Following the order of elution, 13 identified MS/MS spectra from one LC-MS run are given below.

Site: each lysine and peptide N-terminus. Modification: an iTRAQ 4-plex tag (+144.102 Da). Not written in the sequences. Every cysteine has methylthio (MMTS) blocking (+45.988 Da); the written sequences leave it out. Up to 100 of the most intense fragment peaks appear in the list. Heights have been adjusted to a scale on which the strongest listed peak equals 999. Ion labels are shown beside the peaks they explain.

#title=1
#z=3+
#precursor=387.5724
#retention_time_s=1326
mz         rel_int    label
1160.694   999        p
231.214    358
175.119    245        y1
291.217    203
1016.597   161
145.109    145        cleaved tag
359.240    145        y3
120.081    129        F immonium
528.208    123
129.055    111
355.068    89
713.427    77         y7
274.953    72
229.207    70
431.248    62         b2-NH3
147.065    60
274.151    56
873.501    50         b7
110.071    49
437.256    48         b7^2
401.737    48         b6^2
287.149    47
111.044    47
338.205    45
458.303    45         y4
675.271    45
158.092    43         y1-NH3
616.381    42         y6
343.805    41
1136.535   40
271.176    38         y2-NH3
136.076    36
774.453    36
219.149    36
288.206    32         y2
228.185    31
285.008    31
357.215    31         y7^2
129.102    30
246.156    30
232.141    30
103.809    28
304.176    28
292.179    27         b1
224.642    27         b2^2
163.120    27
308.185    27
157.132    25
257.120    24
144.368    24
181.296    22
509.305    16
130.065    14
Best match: FRPGTVALR
Certainty: 0.99
Next best: n/a
Chemical formula: C50[13C]3H89N16[15N]O12

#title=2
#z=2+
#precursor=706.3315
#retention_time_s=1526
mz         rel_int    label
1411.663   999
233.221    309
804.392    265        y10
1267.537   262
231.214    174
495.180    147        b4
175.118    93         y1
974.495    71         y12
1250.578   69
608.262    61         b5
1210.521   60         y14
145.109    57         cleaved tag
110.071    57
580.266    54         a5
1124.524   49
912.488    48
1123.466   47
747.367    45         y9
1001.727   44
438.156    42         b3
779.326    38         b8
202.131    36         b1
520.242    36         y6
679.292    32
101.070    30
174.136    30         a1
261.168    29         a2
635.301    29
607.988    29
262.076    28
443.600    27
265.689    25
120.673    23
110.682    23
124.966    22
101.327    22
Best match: GSCGIGGGIGGGSSR
Certainty: 0.99
Next best: n/a
Chemical formula: C51[13C]3H94N19[15N]O20S2

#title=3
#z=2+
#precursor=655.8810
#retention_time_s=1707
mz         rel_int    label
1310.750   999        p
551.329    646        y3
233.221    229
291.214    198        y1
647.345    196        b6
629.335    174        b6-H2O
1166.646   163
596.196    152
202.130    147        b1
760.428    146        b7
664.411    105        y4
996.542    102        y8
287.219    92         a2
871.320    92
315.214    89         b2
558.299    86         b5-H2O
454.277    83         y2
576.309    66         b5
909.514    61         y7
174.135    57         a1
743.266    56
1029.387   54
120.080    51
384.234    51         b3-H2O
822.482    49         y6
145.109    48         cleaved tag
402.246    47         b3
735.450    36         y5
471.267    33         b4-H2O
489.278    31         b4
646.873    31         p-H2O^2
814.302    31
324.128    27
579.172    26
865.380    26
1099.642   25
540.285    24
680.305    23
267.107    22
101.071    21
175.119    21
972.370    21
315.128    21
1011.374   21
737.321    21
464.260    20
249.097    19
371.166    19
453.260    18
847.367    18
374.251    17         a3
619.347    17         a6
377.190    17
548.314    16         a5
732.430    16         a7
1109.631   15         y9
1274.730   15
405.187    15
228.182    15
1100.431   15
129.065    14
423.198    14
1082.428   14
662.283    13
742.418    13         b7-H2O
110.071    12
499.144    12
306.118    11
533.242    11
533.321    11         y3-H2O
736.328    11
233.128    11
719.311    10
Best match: GISSSALPYK
Certainty: 0.99
Next best: n/a
Chemical formula: C54[13C]6H99N13[15N]2O17

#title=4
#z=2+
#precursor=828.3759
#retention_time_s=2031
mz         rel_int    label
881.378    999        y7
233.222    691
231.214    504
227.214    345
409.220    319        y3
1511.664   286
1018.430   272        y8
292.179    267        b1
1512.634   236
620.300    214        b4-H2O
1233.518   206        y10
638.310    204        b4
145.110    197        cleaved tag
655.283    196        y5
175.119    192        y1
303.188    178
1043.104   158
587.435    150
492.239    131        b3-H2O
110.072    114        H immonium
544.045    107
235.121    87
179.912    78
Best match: FMSQHPEMDFSR
Certainty: 0.99
Next best: n/a
Chemical formula: C69[13C]3H106N19[15N]O21S2

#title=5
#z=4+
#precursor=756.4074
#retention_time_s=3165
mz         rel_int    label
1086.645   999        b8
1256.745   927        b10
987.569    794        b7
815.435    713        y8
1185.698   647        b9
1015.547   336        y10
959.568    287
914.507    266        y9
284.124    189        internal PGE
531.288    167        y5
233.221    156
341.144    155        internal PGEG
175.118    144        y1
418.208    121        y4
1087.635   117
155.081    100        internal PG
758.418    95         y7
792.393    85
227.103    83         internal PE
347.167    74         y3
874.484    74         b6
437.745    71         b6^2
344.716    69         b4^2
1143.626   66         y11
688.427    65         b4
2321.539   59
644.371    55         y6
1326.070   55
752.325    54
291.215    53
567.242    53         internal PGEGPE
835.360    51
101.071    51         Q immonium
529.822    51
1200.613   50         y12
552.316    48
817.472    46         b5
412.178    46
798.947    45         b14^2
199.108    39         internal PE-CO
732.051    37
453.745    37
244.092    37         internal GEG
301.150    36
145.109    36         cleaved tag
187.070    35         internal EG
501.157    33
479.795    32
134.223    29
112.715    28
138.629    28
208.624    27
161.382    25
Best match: GVKDEGLVVAPGEGPEGQTVGNIIAGDR
Certainty: 0.99
Next best: n/a
Chemical formula: C124[13C]6H216N36[15N]2O44

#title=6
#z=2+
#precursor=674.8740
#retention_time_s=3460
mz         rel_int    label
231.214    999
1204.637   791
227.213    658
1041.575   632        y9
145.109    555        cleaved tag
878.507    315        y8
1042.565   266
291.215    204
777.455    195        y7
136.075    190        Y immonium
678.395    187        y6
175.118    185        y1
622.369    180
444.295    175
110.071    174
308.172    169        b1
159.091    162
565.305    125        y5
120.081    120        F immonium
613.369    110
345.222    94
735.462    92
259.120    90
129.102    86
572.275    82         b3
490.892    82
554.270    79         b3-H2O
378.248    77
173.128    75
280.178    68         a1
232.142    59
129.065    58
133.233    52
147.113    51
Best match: YYTVLFGVSR
Certainty: 0.99
Next best: n/a
Chemical formula: C62[13C]3H97N14[15N]O16

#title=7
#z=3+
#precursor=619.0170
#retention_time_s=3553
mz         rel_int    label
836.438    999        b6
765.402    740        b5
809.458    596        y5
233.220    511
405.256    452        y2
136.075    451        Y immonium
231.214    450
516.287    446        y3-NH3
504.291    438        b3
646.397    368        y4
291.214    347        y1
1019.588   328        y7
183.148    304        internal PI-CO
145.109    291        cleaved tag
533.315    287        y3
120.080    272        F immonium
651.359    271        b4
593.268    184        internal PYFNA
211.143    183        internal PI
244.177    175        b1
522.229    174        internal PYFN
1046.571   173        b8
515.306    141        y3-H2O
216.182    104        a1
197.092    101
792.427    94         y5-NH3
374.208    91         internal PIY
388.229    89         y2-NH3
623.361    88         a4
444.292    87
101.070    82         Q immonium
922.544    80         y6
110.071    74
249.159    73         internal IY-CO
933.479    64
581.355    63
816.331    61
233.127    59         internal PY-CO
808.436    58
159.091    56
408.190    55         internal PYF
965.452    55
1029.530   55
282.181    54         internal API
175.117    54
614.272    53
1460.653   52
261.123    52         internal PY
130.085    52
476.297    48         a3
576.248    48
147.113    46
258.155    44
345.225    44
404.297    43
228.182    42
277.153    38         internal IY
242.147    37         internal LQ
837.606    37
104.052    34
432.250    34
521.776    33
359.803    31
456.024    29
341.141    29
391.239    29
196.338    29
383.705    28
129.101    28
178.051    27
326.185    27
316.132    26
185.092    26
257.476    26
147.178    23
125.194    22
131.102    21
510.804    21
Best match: VPYFNAPIYLQNK
Certainty: 0.99
Next best: n/a
Chemical formula: C84[13C]6H135N19[15N]2O21

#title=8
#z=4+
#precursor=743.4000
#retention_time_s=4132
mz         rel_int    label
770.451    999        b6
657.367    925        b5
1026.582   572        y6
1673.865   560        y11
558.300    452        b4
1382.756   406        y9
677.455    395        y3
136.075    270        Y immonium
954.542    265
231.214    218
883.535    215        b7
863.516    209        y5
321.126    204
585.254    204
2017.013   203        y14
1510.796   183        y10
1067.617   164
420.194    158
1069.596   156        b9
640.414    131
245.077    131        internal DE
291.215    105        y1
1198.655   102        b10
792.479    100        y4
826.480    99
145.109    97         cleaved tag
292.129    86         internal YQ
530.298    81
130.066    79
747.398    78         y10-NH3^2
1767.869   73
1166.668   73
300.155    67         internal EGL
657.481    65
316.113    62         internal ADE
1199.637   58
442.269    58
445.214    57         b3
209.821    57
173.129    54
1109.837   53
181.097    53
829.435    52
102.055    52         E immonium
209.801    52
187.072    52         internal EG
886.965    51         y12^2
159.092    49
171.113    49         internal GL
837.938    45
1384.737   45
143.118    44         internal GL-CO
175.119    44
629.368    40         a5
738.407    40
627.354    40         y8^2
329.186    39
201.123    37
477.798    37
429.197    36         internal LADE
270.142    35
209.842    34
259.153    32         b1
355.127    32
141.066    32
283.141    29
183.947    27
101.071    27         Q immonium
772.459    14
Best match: NEGLVLLADEVYQENIYADNKK
Certainty: 0.99
Next best: n/a
Chemical formula: C124[13C]9H212N31[15N]3O42

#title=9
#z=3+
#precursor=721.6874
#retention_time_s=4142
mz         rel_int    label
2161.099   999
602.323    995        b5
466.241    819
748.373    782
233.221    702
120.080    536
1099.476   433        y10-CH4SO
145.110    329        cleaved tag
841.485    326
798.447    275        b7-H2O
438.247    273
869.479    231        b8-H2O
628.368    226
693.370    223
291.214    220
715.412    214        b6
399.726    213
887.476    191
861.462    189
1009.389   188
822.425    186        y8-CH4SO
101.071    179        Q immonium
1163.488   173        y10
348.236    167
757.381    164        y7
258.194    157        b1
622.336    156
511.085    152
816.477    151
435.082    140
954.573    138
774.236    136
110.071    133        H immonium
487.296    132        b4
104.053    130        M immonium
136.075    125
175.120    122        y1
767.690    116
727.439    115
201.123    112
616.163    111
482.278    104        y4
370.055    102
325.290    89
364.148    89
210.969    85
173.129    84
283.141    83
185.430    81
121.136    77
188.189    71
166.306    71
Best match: ISAADITAICQEAGM(+15.99)HAVR
Certainty: 0.90
Next best: n/a
Chemical formula: C86[13C]3H151N26[15N]O29S3

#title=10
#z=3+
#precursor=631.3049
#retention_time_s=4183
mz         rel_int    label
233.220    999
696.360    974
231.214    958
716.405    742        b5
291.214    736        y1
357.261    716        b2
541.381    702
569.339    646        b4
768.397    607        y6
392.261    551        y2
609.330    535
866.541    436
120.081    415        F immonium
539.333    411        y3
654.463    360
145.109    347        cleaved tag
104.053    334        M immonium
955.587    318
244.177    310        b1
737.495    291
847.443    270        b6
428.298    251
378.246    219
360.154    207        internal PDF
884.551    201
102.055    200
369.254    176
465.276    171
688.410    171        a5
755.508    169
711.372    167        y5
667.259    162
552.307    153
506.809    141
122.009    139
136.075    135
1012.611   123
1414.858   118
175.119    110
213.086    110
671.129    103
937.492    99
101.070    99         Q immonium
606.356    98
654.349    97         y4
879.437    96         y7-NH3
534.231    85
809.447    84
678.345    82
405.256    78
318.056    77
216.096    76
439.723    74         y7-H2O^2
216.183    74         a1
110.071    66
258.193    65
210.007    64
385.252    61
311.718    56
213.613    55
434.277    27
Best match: VIPDFMCQGGDFTK
Certainty: 0.99
Next best: n/a
Chemical formula: C78[13C]6H130N18[15N]2O23S3
Protein match: Peptidyl-prolyl cis-trans isomerase (TRITD_6Bv1G023750, A0A9R1B7B5)
Taxon: Triticum turgidum
Probably mixed in: LVALLTEAGAISGSSSK/3 at m/z 631.37, with y2 378.246, b3 428.298, y3 465.276, b4 541.381, y4 552.307, y5 609.330, b5 654.463, y6 696.360, b6 755.508, y7 809.447, b7 884.551, b8 955.587, b9 1012.611

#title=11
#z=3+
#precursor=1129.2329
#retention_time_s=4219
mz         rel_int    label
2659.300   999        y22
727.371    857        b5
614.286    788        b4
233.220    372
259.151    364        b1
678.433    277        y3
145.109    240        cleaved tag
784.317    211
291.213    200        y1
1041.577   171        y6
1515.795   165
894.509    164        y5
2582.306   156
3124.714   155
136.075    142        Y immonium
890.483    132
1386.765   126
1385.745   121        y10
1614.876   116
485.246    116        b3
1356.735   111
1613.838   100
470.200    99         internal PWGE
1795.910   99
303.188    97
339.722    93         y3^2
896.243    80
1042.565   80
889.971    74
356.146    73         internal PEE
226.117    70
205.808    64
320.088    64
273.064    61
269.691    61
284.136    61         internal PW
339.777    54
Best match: NPEEIPWGEAGADYVVESTGVFTDKDK
Certainty: 0.90
Next best: n/a
Chemical formula: C143[13C]9H229N34[15N]3O50

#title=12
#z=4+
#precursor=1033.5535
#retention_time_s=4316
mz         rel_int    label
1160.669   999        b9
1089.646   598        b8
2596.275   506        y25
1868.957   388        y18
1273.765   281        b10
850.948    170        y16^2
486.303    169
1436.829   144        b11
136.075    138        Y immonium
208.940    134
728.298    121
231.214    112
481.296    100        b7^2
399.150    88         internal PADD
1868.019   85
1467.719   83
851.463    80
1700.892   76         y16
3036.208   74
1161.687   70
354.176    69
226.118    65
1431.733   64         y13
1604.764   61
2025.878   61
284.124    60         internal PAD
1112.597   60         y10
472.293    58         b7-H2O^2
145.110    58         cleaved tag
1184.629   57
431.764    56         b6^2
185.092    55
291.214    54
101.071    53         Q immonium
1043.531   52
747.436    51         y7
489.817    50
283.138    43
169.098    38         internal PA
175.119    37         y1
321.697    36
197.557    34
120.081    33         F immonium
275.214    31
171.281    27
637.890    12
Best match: KGSITSVQAIYVPADDLTDPAPATTFAHLDATTVLSR
Certainty: 0.90
Next best: n/a
Chemical formula: C178[13C]6H296N46[15N]2O59

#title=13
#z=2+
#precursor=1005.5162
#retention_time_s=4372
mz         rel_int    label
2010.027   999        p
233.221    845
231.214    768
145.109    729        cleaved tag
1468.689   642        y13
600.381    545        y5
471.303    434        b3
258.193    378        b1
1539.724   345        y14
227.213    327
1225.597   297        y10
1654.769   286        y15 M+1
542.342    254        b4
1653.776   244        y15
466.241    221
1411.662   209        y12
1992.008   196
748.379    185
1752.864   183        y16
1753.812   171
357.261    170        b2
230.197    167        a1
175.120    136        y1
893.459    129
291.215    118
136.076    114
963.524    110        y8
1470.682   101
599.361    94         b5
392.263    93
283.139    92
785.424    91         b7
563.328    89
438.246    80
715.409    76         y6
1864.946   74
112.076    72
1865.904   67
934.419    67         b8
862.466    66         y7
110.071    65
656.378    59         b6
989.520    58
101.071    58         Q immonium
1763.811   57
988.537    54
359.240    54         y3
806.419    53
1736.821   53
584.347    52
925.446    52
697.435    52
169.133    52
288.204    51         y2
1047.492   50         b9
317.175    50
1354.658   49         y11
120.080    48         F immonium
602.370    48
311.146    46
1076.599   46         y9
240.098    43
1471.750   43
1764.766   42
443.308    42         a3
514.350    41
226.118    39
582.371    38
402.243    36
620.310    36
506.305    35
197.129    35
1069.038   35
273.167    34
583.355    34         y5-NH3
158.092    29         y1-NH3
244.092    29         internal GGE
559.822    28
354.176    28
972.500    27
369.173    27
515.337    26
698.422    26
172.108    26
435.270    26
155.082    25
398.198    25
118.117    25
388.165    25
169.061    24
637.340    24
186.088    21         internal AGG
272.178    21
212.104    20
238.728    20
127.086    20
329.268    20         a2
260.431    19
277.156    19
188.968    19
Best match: IVNAGGECLTFDQLALR
Certainty: 0.99
Next best: n/a
Chemical formula: C84[13C]3H144N23[15N]O26S2

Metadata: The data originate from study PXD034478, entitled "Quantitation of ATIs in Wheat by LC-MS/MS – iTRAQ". Species listed for the study: Triticum aestivum and Triticum turgidum subsp. durum. Amylase/trypsin inhibitors (ATIs) were silenced in common wheat (Bobwhite, by RNAi) and durum wheat (Svevo, by CRISPR-Cas9 editing), and controls and silenced lines were compared by several LC-MS/MS quantitation approaches. In this iTRAQ dataset each durum or common wheat repetition combined the control cultivar (two channels) and one silenced line (two channels) in a 4-plex, fractionated into 12 high-pH fractions. Conditions of this sample: material: wholemeal flour (grain); extract: total extractable protein (50% 1-propanol, Tris-HCl, DTT), tryptic peptides; itraq mix: control cultivar (114, 116) and ATI-silenced line (115, 117). Proteolysis was carried out with trypsin. Instrument of acquisition: Q Exactive HF.